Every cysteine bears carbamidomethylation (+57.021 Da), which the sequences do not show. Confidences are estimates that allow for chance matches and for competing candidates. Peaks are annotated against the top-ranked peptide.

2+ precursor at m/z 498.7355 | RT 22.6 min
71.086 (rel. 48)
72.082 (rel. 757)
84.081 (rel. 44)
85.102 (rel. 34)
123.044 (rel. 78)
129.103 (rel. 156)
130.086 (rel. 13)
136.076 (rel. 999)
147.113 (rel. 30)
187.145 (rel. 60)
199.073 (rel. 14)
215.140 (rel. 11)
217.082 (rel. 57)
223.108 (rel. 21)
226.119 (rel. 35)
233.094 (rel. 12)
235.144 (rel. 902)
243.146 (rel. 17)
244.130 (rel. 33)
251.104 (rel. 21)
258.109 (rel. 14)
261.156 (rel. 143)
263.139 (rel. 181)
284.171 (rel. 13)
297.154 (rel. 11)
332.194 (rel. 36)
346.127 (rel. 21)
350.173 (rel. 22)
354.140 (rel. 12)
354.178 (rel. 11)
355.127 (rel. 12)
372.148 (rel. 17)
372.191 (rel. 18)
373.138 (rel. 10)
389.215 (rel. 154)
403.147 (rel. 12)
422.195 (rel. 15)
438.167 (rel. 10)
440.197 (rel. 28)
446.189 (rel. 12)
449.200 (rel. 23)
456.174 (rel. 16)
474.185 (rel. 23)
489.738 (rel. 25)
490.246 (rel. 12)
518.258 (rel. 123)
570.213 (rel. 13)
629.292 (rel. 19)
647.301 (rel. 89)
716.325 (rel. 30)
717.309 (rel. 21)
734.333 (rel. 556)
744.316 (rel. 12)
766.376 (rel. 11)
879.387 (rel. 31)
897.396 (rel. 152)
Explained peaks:
136.076,immonium Y
235.144,a2
72.082,immonium V
734.333,y7
263.139,b2
129.103,y1-H2O
389.215,y4
897.396,y8
261.156,y2
518.258,y5
647.301,y6
217.082,internal SE
84.081,immonium K-NH3
332.194,y3
244.130,y2-NH3
879.387,y8-H2O
716.325,y7-H2O
147.113,y1
440.197,y8-H2O^2+
449.200,y8^2+
350.173,b3
346.127,internal SEE
251.104,internal YS
223.108,internal YS-CO
717.309,y7-NH3
629.292,y6-H2O
372.191,y4-NH3
243.146,y2-H2O
258.109,internal EGA
199.073,internal SE-H2O
130.086,y1-NH3
233.094,internal YS-H2O
403.147,internal SEEG
Candidate sequences:
1. VYSEEGANK [0.99]
Modified residues: none
Precursor mass error: +0.5 ppm
Cleavages seen: 8 of 8
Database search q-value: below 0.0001
Observed mass: 995.456 Da

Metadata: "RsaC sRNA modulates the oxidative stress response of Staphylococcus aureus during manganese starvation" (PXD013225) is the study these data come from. The sample originates from Staphylococcus aureus. The sample: material: cytoplasmic proteins; method: label-free nanoLC-MS/MS. The proteins underwent trypsin digestion.